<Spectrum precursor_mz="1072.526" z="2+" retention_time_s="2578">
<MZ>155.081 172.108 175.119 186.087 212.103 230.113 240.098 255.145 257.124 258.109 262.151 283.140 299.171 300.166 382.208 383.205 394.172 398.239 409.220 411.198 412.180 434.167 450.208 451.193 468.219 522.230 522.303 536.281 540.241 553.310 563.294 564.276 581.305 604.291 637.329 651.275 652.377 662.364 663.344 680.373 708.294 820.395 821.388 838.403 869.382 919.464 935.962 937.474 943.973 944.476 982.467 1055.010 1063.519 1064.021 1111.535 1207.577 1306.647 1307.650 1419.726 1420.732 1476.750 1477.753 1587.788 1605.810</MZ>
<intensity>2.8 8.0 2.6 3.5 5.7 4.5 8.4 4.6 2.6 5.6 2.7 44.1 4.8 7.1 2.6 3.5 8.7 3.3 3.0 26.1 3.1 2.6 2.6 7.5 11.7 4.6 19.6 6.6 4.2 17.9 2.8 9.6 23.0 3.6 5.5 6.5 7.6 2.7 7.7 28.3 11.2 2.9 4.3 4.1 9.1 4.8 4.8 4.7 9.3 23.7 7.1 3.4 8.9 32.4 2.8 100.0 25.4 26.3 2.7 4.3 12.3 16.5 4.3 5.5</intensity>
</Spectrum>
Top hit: QEPGQQGIVPQLCEDLFSR [99%]
PTMs: none
Source protein: Kinesin-like protein KIF1C (KIF1C, O43896)
Position in protein: 111-129
Protein's organism: Homo sapiens
Labelled peaks: internal-PG at 155.081, y(1) at 175.119, internal-GQ at 186.087, a(2) at 230.113, b(2)-H2O at 240.098, internal-QQ at 257.124, b(2) at 258.109, y(2) at 262.151, internal-PGQ at 283.140, internal-QGI at 299.171, b(4)-H2O at 394.172, internal-QGIV at 398.239, y(3) at 409.220, internal-PGQQ at 411.198, b(4) at 412.180, internal-PGQQG at 468.219, b(5)-H2O at 522.230, y(4) at 522.303, b(5) at 540.241, internal-PGQQGI at 581.305, y(10)^2 at 604.291, y(5) at 637.329, b(6)-NH3 at 651.275, b(7)-NH3 at 708.294, b(8)-H2O at 820.395, b(8) at 838.403, y(7) at 869.382, b(9)-H2O at 919.464, b(9) at 937.474, y(17)^2 at 943.973, y(8) at 982.467, p-H2O^2 at 1063.519, p-NH3^2 at 1064.021, y(10) at 1207.577, y(11) at 1306.647, y(11) 13C at 1307.650, y(12) at 1419.726, y(12) 13C at 1420.732, y(13) at 1476.750, y(13) 13C at 1477.753, y(14)-NH3 at 1587.788

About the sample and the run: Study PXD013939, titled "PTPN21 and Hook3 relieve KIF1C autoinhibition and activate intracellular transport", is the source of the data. The sample under study is from Homo sapiens. Purified KIF1C-GFP (with or without PTPN21-FERM) crosslinked with BS3 or EDC/sulfo-NHS, quenched, reduced, alkylated, trypsin digested, C18 stage-tip desalted; nano LC-MS/MS on Orbitrap Fusion, HCD, top speed mode. Conditions of this sample: material: purified recombinant KIF1C-GFP; treatment: none (KIF1C alone); salt: 500 mM NaCl. The peptides come from proteins digested with trypsin. Spectra from Orbitrap Fusion.